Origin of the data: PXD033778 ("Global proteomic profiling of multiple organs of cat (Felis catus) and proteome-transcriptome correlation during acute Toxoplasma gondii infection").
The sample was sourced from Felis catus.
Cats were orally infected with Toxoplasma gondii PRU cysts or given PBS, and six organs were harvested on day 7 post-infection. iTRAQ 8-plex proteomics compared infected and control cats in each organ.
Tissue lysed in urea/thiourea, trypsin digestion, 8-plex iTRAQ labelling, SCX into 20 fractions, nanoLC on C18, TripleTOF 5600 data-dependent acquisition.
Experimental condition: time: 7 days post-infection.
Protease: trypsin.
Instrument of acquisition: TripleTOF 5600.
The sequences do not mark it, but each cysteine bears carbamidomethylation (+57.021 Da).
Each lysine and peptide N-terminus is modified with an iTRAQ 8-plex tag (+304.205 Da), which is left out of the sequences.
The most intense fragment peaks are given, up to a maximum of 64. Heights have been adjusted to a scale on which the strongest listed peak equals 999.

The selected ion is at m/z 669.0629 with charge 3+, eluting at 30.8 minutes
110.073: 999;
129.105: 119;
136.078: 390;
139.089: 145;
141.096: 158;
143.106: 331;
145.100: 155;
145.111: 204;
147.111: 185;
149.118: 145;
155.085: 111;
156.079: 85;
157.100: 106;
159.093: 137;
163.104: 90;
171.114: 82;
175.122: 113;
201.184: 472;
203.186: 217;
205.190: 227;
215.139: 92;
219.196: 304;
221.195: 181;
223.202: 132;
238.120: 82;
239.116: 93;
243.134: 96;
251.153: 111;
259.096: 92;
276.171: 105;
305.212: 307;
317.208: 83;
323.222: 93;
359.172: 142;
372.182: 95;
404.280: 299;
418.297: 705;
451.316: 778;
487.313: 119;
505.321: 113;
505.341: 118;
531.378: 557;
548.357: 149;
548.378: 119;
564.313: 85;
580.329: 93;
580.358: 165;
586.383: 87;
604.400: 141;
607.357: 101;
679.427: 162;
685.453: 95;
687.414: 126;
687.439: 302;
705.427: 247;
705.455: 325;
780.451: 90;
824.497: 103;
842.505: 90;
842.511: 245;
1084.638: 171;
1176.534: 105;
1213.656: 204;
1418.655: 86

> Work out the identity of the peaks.
- 451.316: y1 +K
- 580.358: y2 +E
- 679.427: y3 +V
- 404.280: b1 +V
- 505.321: b2 +T
- 604.400: b3 +V
- 705.455: b4 +T
- 842.505: b5 +H
- 1084.638: b7 +LE
- 1213.656: b8 +E
- 487.313: b2-H2O
- 586.383: b3-H2O
- 687.439: b4-H2O
- 824.497: b5-H2O
- 110.073: imm. H
- 305.212: cleaved tag

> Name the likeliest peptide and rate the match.
1) VTVTHLEEIVEK 0.99

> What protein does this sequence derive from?
Ribosome receptor lysine/proline rich domain-containing protein (RRBP1, A0ABI7VW53), residues 1264 to 1275 (shared; other genes: 1).